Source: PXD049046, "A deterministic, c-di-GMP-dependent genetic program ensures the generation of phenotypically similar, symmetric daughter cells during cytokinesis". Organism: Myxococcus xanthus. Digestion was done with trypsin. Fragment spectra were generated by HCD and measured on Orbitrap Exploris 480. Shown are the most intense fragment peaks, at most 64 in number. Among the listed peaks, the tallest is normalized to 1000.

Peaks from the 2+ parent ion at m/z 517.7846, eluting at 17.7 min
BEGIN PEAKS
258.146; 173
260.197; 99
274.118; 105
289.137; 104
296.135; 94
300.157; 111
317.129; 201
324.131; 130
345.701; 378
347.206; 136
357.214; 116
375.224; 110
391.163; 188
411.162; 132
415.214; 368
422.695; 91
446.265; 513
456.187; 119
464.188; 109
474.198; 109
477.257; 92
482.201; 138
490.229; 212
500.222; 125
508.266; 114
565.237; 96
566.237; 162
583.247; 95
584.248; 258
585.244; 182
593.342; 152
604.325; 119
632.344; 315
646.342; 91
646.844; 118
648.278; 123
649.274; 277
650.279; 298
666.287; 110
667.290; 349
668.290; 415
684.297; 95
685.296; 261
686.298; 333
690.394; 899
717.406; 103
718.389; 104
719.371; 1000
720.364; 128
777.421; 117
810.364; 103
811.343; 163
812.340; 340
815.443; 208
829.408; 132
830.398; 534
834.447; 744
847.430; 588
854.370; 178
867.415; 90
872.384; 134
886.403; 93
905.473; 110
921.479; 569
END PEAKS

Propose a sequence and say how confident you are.
LSGSPFVTAR
Probability: 0.99

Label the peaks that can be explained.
{"347.206": "y3", "593.342": "y5", "690.394": "y6", "345.701": "y6²⁺", "777.421": "y7", "834.447": "y8", "921.479": "y9", "258.146": "b3"}

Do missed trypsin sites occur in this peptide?
No site was missed.